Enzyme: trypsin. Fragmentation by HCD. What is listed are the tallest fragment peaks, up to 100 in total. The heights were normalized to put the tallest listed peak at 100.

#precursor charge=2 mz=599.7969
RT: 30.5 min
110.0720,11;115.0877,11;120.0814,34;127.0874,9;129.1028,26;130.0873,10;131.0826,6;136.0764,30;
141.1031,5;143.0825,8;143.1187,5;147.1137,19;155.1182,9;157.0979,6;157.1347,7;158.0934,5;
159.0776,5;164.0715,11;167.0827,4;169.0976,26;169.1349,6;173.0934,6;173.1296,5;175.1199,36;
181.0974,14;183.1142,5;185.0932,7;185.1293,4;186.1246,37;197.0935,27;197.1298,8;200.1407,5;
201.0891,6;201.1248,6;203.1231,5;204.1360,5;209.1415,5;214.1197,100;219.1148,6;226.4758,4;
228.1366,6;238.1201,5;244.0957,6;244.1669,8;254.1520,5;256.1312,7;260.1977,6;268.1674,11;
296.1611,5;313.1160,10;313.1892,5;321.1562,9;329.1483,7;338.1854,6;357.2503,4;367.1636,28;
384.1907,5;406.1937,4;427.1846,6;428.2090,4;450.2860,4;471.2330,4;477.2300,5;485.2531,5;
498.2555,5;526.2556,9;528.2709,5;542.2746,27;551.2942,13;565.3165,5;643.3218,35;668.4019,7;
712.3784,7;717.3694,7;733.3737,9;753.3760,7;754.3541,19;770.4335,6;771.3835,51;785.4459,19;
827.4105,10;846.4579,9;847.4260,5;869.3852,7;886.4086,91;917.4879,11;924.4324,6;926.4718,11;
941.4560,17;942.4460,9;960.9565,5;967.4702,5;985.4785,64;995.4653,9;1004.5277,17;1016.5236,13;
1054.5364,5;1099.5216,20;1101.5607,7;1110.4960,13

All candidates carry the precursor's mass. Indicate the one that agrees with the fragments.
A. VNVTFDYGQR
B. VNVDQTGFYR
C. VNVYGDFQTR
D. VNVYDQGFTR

Select B (VNVDQTGFYR). How many b and y ions match? 6 for A, 11 for B, 7 for C and 6 for D.

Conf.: 99%
Identified fragments: 175.1199 is y1; 338.1854 is y2; 485.2531 is y3; 542.2746 is y4; 643.3218 is y5; 771.3835 is y6; 886.4086 is y7; 985.4785 is y8; 1099.5216 is y9; 214.1197 is b2; 313.1892 is b3; 158.0934 is y1-NH3; 321.1562 is y2-NH3; 753.3760 is y6-H2O; 754.3541 is y6-NH3; 869.3852 is y7-NH3; 967.4702 is y8-H2O; 197.0935 is b2-NH3; 296.1611 is b3-NH3; 186.1246 is a2; 131.0826 is internal-TG-CO; 159.0776 is internal-TG; 244.0957 is internal-DQ; 329.1483 is internal-NVD; 120.0814 is F immonium; 136.0764 is Y immonium